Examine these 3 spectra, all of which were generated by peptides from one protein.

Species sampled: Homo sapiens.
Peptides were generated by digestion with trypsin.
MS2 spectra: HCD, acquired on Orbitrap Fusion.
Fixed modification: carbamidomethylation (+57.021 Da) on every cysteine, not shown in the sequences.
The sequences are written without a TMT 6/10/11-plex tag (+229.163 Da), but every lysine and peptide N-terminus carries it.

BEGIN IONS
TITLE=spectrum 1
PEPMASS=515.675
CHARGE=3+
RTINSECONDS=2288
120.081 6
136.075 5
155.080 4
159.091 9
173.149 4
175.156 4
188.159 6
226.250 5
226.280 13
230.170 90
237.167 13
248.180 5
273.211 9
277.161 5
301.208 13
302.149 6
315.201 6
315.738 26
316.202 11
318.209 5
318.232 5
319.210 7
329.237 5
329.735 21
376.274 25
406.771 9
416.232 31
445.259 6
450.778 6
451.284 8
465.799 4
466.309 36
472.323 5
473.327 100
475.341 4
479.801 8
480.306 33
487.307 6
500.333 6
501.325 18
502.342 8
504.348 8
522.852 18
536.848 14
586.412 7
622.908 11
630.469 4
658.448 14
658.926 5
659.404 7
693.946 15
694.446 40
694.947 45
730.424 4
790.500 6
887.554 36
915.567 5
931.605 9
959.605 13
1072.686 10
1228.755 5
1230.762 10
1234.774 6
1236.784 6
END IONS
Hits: {"AKPGFLPK": "high, 99%"}
Peak labels: {"immonium F": 120.081, "cleaved tag": 230.170, "y2^2+": 237.167, "a1": 273.211, "b1": 301.208, "int PGF": 302.149, "b2^2+": 329.735, "y1": 376.274, "b4^2+": 406.771, "y2": 473.327, "b5^2+": 480.306, "b6^2+": 536.848, "y3": 586.412, "y7^2+": 622.908, "a2": 630.469, "int KPGF": 659.404, "y5": 790.500, "y6": 887.554, "a5": 931.605, "b5": 959.605, "b6": 1072.686}

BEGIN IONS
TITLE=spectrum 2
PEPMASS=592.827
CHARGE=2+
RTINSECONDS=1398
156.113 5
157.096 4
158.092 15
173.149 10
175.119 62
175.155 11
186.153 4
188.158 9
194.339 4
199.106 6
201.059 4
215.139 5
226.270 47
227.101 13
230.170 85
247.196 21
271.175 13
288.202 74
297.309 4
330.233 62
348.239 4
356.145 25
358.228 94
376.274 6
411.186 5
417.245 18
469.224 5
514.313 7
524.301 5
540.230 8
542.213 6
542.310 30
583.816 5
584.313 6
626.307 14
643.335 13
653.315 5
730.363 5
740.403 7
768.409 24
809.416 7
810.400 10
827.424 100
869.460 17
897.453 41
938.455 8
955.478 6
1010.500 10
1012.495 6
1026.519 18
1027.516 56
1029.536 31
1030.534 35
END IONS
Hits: {"QPSPEEIR": "high, 99%"}
Peak labels: {"y1-NH3": 158.092, "y1": 175.119, "int PE-CO": 199.106, "int PE": 227.101, "cleaved tag": 230.170, "y2-NH3": 271.175, "y2": 288.202, "a1": 330.233, "int PEE": 356.145, "b1": 358.228, "int PSPE": 411.186, "y3": 417.245, "a3": 514.313, "b3-H2O": 524.301, "int PSPEE": 540.230, "b3": 542.310, "prec-H2O^2+": 583.816, "prec-NH3^2+": 584.313, "y5-NH3": 626.307, "y5": 643.335, "int PSPEEI": 653.315, "b5": 768.409, "y7-H2O": 809.416, "y7-NH3": 810.400, "y7": 827.424, "a6": 869.460, "b6": 897.453}

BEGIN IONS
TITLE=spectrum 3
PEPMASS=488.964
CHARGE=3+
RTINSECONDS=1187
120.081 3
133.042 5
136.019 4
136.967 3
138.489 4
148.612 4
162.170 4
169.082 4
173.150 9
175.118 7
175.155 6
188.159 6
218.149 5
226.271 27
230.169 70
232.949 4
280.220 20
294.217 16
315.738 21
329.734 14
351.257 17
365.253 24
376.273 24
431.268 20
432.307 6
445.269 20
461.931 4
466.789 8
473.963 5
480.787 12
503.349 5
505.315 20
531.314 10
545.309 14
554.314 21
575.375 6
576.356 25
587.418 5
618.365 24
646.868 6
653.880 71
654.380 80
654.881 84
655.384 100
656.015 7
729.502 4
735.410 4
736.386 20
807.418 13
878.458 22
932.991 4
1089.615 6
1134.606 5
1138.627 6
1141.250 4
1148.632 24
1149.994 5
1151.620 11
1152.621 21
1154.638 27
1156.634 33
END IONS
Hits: {"KAACAEK": "high, 99%"}
Peak labels: {"immonium C(cam)": 133.042, "cleaved tag": 230.169, "b1^2+": 294.217, "b2^2+": 329.734, "b3^2+": 365.253, "y1": 376.273, "b4^2+": 445.269, "b5^2+": 480.787, "y2": 505.315, "b6^2+": 545.309, "y3": 576.356, "b1": 587.418, "b3": 729.502, "y4": 736.386, "y5": 807.418, "y6": 878.458, "b6": 1089.615}

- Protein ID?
  Protein PRRC2C (PRRC2C, Q9Y520).